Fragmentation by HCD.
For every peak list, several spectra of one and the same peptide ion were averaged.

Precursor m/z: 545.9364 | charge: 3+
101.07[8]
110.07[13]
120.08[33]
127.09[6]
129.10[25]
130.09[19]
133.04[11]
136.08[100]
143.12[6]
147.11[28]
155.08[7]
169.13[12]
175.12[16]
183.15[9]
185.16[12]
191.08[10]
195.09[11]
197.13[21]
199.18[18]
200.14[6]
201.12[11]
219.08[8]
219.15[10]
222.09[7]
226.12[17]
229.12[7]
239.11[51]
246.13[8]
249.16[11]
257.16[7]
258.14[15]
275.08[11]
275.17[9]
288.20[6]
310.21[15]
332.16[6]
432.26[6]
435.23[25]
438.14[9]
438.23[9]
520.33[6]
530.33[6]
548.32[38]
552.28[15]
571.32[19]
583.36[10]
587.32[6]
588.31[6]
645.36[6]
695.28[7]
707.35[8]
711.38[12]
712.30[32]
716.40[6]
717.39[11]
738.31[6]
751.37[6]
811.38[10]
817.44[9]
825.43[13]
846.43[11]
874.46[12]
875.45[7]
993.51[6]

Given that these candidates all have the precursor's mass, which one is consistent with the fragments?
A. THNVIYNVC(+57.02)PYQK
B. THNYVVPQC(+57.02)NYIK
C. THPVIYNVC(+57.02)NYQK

C, i.e. THPVIYNVC(+57.02)NYQK. Counting the matched b and y ions gives 4 for A, 3 for B and 11 for C.

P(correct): 99%
Peak annotations: 101.07: imm(Q) | 110.07: imm(H) | 129.10: y1-H2O | 130.09: y1-NH3 | 133.04: imm(C(cam)) | 136.08: imm(Y) | 147.11: y1 | 169.13: PV-CO internal | 197.13: PV internal | 239.11: b2 | 257.16: y2-H2O | 258.14: y2-NH3 | 275.08: C(+57.02)N internal | 275.17: y2 | 310.21: PVI internal | 435.23: b4 | 438.14: C(+57.02)NY internal | 438.23: y3 | 520.33: a5 | 548.32: b5 | 552.28: y4 | 587.32: PVIYN internal | 695.28: y5-NH3 | 711.38: b6 | 712.30: y5 | 811.38: y6 | 825.43: b7